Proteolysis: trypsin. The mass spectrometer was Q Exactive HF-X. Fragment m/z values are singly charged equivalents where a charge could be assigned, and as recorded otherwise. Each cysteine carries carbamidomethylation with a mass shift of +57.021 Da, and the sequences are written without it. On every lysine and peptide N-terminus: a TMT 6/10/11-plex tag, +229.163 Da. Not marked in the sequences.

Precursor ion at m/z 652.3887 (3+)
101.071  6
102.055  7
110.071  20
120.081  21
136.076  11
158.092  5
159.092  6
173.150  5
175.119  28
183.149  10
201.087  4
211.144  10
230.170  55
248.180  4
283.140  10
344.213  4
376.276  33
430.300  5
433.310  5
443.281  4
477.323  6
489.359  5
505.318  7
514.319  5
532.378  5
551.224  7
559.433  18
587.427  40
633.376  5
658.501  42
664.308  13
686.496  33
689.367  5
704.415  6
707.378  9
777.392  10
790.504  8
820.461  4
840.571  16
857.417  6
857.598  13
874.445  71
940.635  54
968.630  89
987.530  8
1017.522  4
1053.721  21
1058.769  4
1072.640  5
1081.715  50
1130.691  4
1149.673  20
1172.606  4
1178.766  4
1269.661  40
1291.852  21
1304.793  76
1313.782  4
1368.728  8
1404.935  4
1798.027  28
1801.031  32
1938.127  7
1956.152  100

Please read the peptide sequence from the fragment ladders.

With a charge of 3+, the precursor at m/z 652.3887 amounts to 1954.144 Da as a neutral molecule.

y-ion ladder, read starting at the C-terminus, from H2O plus a proton (19.018):
y1 175.119: +156.101 = R
y(n) 551.224: +376.105 = a stretch of undetermined residues
y(n) 664.308: +113.084 = L/I
y(n) 777.392: +113.084 = L/I
y(n) 874.445: +97.053 = P
y(n) 987.530: +113.085 = L/I
y(n) 1172.606: +185.076 = possibly A + N, or G + Q
y(n) 1269.661: +97.055 = P
y(n) 1368.728: +99.067 = V
Beyond the last y ion, up to the whole peptide (MH+): 586.42 = K(+229.16) with the terminal +229.16

The b ladder begins at 1.007 (a proton) and is read from the N-terminus:
b1 587.427: +586.420 = K(+229.16) with the terminal +229.16
b2 686.496: +99.069 = V
b4 840.571: +154.075 = possibly G + P
b5 968.630: +128.059 = Q
b6 1081.715: +113.085 = L/I
b7 1178.766: +97.051 = P
b8 1291.852: +113.086 = L/I
b9 1404.935: +113.083 = L/I

Joining the ladders at b 840.571 and y 1172.606: 57.02 = G

Sequence with mass gaps: KVPGQLPLL[376.105]R. Read L as L or I.

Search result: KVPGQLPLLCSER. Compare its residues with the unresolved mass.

Gap 376.105 -> C[Carbamidomethyl]SE (376.105)
Whole peptide: calculated 1954.144 Da, measured 1954.144.

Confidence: 0.99
Fragment ions: 175.12 = y(1), 551.22 = y(4), 664.31 = y(5), 777.39 = y(6), 874.45 = y(7), 987.53 = y(8), 1172.61 = y(10), 1269.66 = y(11), 1368.73 = y(12), 587.43 = b(1), 686.50 = b(2), 840.57 = b(4), 968.63 = b(5), 1081.72 = b(6), 1178.77 = b(7), 1291.85 = b(8), 1404.94 = b(9), 158.09 = y(1)-NH3, 857.42 = y(7)-NH3, 559.43 = a(1), 658.50 = a(2), 940.64 = a(5), 1053.72 = a(6), 183.15 = internal-LP-CO, 211.14 = internal-LP, 283.14 = internal-PGQ, 101.07 = Imm-Q, 102.06 = Imm-E, 230.17 = whole tag